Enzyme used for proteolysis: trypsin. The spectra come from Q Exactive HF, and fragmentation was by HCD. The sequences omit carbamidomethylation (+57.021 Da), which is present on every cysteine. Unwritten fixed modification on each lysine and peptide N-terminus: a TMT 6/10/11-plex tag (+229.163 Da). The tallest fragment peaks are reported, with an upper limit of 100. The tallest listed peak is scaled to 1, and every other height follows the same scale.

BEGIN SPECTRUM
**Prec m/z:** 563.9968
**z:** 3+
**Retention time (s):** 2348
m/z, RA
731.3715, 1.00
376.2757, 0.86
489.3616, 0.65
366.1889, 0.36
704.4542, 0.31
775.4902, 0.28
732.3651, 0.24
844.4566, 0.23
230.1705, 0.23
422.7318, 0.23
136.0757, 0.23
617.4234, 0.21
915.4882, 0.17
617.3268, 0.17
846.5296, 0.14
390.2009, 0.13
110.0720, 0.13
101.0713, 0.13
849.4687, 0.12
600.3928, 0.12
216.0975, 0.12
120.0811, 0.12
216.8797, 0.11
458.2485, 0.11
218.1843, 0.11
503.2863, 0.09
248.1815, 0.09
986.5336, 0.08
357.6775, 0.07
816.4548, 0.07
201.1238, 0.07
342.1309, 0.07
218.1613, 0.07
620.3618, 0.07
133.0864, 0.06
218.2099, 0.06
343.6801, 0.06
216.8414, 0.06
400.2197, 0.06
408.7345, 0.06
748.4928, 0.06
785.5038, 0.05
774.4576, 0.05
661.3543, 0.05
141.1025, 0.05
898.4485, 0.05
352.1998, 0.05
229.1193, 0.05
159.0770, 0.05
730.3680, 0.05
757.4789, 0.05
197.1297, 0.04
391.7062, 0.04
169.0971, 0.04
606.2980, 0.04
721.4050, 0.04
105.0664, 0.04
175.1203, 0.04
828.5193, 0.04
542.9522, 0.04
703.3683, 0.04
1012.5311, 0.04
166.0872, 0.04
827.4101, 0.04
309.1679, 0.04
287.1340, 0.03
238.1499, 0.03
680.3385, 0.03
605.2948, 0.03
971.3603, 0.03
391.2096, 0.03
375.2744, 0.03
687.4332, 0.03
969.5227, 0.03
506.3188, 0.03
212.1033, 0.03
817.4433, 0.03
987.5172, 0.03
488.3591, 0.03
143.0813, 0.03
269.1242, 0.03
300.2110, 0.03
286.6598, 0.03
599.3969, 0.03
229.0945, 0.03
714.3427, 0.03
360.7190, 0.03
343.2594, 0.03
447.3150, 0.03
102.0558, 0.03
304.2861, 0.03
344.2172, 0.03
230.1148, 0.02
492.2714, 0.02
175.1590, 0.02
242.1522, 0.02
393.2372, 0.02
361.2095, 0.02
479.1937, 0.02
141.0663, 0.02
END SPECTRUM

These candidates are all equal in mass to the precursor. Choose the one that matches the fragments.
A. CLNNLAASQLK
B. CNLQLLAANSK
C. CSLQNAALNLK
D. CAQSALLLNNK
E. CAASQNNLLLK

It's A: CLNNLAASQLK.

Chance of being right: 0.99
Peaks accounted for: 101.0713 is imm(Q); 141.0663 is internal AS-H2O; 143.0813 is internal AA; 159.0770 is internal AS; 212.1033 is internal AAS-H2O; 216.0975 is internal SQ; 229.0945 is internal NN; 230.1148 is internal AAS; 230.1705 is tag ion; 242.1522 is internal QL; 269.1242 is internal ASQ-H2O; 287.1340 is internal ASQ; 344.2172 is y4-NH3^2; 376.2757 is y1; 390.2009 is b1; 400.2197 is internal ASQL; 489.3616 is y2; 503.2863 is b2; 600.3928 is y3-NH3; 617.3268 is b3; 617.4234 is y3; 687.4332 is y4-NH3; 704.4542 is y4; 714.3427 is b4-NH3; 731.3715 is b4; 757.4789 is y5-H2O; 775.4902 is y5; 828.5193 is y6-H2O; 844.4566 is b5; 846.5296 is y6; 915.4882 is b6; 986.5336 is b7